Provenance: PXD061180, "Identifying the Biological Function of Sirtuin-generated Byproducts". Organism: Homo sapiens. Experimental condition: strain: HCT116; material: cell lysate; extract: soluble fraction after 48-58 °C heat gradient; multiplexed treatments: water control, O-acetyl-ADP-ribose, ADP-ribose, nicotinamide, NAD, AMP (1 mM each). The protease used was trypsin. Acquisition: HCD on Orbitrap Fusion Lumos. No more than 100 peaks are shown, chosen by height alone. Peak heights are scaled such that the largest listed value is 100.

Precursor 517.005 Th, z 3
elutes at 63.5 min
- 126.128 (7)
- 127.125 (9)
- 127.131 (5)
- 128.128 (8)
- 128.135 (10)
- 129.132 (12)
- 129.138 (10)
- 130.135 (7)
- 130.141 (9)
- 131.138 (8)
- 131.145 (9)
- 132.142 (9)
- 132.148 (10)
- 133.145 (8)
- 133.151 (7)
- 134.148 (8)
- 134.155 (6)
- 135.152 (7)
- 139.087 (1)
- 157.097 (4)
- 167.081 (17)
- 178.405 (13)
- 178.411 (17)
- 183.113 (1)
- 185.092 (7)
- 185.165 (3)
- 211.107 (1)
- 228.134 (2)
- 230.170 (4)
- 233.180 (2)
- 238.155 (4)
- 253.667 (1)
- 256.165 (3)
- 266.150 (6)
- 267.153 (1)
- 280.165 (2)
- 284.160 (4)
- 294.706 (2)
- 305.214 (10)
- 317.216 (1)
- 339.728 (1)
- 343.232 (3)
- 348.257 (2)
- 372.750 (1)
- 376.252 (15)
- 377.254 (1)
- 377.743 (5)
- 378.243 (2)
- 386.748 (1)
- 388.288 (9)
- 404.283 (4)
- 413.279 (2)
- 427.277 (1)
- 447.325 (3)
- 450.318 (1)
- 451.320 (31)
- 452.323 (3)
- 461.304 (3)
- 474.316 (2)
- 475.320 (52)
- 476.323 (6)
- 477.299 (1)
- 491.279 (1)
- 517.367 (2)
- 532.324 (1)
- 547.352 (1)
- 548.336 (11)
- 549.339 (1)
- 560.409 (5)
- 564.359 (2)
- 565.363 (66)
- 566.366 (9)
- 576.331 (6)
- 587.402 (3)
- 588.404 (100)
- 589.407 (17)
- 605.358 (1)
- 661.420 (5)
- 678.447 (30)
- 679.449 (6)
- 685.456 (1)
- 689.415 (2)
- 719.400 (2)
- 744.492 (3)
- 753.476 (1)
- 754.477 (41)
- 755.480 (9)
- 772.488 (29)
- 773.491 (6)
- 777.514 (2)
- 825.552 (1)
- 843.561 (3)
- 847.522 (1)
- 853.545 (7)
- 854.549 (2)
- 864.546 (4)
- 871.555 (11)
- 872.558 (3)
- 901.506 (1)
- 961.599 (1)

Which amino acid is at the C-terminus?
Lysine [K].

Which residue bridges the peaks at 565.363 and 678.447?
The residue matching the gap of 113.084 is leucine or isoleucine (L/I), residue mass 113.084.

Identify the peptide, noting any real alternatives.
[+304.2071]-AVLPSVLNK[+304.2071], firm, 99%

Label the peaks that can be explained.
| m/z | ion |
|---|---|
| 451.320 | y1 +K[+304.2071] |
| 565.363 | y2 +N |
| 678.447 | y3 +L |
| 339.728 | y3^2+ |
| 777.514 | y4 +V |
| 864.546 | y5 +S |
| 961.599 | y6 +P |
| 376.252 | b1 +[+304.2071]-A |
| 475.320 | b2 +V |
| 588.404 | b3 +L |
| 685.456 | b4 +P |
| 772.488 | b5 +S |
| 871.555 | b6 +V |
| 547.352 | y2-H2O |
| 548.336 | y2-NH3 |
| 661.420 | y3-NH3 |
| 847.522 | y5-NH3 |
| 754.477 | b5-H2O |
| 853.545 | b6-H2O |
| 348.257 | a1 |
| 447.325 | a2 |
| 560.409 | a3 |
| 744.492 | a5 |
| 843.561 | a6 |
| 157.097 | internal PS-CO |
| 167.081 | internal PS-H2O |
| 185.092 | internal PS |
| 228.134 | internal LN |
| 266.150 | internal PSV-H2O |
| 284.160 | internal PSV |
| 305.214 | whole tag |
| 126.128 | reporter |
| 127.125 | reporter |
| 127.131 | reporter |
| 128.128 | reporter |
| 128.135 | reporter |
| 129.132 | reporter |
| 129.138 | reporter |
| 130.135 | reporter |
| 130.141 | reporter |
| 131.138 | reporter |
| 131.145 | reporter |
| 132.142 | reporter |
| 132.148 | reporter |
| 133.145 | reporter |
| 133.151 | reporter |
| 134.148 | reporter |
| 134.155 | reporter |
| 135.152 | reporter |
| 267.153 | internal PSV-H2O isotope |
| 377.254 | b1 isotope |
| 452.323 | y1 isotope |
| 476.323 | b2 isotope |
| 549.339 | y2-NH3 isotope |
| 566.366 | y2 isotope |
| 589.407 | b3 isotope |
| 679.449 | y3 isotope |
| 755.480 | b5-H2O isotope |
| 773.491 | b5 isotope |
| 854.549 | b6-H2O isotope |
| 872.558 | b6 isotope |

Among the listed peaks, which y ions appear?
y1, y2, y3, y4, y5 and y6.

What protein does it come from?
Mini-chromosome maintenance complex-binding protein (MCMBP, Q9BTE3), residues 542 to 550.

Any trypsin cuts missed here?
Zero.

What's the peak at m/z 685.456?
The peak at m/z 685.456 comes from b4, that is, the first 4 residues (AVLP), charge 1+.